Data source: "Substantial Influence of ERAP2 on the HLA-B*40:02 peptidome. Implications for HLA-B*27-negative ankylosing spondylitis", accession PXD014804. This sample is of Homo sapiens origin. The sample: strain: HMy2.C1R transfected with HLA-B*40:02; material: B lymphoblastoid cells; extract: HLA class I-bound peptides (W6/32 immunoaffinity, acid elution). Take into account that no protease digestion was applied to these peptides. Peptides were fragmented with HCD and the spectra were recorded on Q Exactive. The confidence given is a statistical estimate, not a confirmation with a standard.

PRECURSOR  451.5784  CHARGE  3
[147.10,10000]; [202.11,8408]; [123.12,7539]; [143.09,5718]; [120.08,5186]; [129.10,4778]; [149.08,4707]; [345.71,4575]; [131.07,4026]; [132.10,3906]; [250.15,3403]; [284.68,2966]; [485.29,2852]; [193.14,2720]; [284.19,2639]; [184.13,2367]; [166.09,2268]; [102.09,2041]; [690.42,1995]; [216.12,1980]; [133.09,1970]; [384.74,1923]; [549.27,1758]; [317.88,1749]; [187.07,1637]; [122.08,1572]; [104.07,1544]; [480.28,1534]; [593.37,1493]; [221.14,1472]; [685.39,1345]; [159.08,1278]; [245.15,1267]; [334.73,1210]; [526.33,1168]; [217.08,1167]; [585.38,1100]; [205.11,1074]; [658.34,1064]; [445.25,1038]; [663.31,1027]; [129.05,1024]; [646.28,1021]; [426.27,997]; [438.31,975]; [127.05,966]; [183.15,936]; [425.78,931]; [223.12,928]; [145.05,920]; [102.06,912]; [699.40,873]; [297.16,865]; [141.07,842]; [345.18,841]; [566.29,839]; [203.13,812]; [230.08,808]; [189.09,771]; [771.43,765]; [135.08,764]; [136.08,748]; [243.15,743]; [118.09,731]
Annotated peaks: Imm-E (102.06), Imm-F (120.08), y1+ (166.09), y6++ (345.71), y4+ (480.28), b5+ (549.27), y5+ (593.37), b6-NH3+ (646.28), b6+ (663.31), y6+ (690.42)
Hits:
1) KEFSGNPIKVSF, 0.90
Modified residues: none
Theoretical neutral mass: 1351.7136 Da
Precursor error: -0.2 ppm
Explained intensity: 16%
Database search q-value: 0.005
Taxon: Homo sapiens
Residues whose order the peaks leave open: K1-G5, K9-S11